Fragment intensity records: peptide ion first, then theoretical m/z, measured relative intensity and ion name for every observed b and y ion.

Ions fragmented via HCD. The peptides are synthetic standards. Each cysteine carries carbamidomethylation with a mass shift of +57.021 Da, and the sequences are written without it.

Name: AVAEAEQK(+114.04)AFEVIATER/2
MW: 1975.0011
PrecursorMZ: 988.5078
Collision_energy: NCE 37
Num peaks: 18
171.113 40 b2
175.119 22 y1
242.150 26 b3
304.162 10 y2
371.193 14 b4
405.209 19 y3
442.230 15 b5
476.246 29 y4
571.272 8 b6
589.330 28 y5
688.399 34 y6
817.441 32 y7
964.510 68 y8
1035.547 100 y9
1277.685 38 y10
1405.743 22 y11
1534.786 18 y12
1605.823 11 y13

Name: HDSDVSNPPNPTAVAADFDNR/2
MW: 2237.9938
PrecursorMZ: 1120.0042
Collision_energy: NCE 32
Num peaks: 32
175.119 3 y1
253.093 22 b2
289.162 25 y2
340.125 3 b3
404.189 2 y3
455.152 23 b4
551.257 21 y4
554.221 22 b5
641.253 11 b6
666.284 5 y5
742.860 33 y14++
755.295 42 b7
808.358 13 y7
852.348 8 b8
907.427 7 y8
978.464 6 y9
1063.444 9 b10
1079.512 4 y10
1176.564 34 y11
1290.607 5 y12
1332.582 2 b13
1387.660 27 y13
1431.650 3 b14
1484.713 100 y14
1502.687 2 b15
1573.724 1 b16
1598.756 9 y15
1685.788 17 y16
1688.751 2 b17
1784.856 3 y17
1950.846 1 b19
1986.915 4 y19

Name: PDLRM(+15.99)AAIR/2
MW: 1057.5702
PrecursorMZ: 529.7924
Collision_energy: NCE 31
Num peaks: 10
175.119 12 y1
213.087 1 b2
386.195 2 b7++
423.753 100 y7++
430.277 1 y4
481.266 2 y8++
482.272 2 b4
577.313 2 y5
771.382 2 b7
884.466 3 b8

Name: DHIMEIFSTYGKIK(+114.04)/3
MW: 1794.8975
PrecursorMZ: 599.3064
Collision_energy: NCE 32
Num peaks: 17
253.093 61 b2
261.156 47 y1
361.713 8 y5++
366.177 47 b3
374.240 24 y2
412.237 12 y6++
497.218 14 b4
502.335 20 y3
559.356 80 y4
626.260 100 b5
650.351 11 y10++
722.420 53 y5
739.344 98 b6
772.413 21 y12++
823.467 34 y6
886.413 17 b7
910.499 27 y7

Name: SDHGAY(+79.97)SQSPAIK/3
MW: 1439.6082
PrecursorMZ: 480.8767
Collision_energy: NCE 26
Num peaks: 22
147.113 36 y1
214.647 19 y4++
258.163 7 y5++
260.197 16 y2
331.234 11 y3
340.125 8 b3
356.110 38 b6++
365.708 2 y7++
397.147 8 b4
399.626 23 b7++
428.287 95 y4
463.656 10 b8++
468.184 50 b5
507.172 20 b9++
515.319 100 y5
591.217 7 b11++
643.377 14 y6
711.213 57 b6
730.409 16 y7
926.304 13 b8
1013.336 7 b9
1181.426 4 b11

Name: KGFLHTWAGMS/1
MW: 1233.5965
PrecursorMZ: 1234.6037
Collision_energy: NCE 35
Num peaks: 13
186.124 3 b2
333.192 8 b3
446.276 19 b4
551.228 6 y5
583.335 100 b5
684.383 40 b6
789.335 30 y7
870.462 32 b7
902.419 4 y8
941.499 36 b8
998.521 15 b9
1106.509 4 y10
1129.561 31 b10

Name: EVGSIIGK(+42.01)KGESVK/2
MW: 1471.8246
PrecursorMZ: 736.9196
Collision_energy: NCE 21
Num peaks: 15
147.113 36 y1
246.181 8 y2
333.213 27 y3
486.256 25 b5
494.295 11 y9++
519.277 29 y5
599.340 14 b6
622.864 100 y12++
647.372 12 y6
672.398 44 y13++
874.499 90 y8
954.562 7 b9
987.583 70 y9
1140.626 14 b11
1326.726 13 b13